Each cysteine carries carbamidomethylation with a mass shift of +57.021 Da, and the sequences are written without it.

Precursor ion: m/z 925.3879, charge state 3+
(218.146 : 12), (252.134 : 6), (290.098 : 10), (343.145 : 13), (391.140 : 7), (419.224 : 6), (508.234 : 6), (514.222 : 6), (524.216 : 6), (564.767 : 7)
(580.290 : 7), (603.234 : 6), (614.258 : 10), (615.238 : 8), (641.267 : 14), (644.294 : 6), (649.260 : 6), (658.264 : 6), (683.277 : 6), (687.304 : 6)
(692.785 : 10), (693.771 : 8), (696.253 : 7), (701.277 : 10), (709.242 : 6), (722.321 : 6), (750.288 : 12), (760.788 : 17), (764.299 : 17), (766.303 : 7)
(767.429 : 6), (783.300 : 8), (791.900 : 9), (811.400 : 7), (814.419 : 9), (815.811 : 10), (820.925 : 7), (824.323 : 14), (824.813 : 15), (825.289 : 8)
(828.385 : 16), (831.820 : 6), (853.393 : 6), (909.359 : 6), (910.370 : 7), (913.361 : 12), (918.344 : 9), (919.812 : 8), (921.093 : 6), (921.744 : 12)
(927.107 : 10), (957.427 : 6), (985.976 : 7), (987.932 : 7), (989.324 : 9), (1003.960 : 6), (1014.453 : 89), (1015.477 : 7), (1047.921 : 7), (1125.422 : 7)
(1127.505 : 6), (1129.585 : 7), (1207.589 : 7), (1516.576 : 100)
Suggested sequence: VTCYDKDEDTSSDMIGEFTCTTAK
Reliability: probable
Chemical formula: C113H176N28O47S3 | Bonds covered: 9 of 23 | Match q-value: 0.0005 | Measured neutral mass: 2773.142 Da
Interpreted peaks: {"y2+": 218.146, "y7+": 828.385, "y8+": 957.427, "y9+": 1014.453, "y12++": 687.304, "b4+": 524.216, "b10++": 614.258, "b12++": 701.277, "b13+": 1516.576, "b14++": 824.323, "b16++": 909.359, "y13-NH3++": 722.321, "b3-H2O+": 343.145, "b11-NH3++": 649.260, "b13-NH3++": 750.288, "b14-NH3++": 815.811, "int SSD": 290.098}

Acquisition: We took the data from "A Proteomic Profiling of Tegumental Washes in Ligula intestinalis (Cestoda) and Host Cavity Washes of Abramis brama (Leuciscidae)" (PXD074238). Experimental condition: extract: PBS wash with protease inhibitors. Enzymatic digestion was performed using trypsin. Spectra were acquired on timsTOF Pro.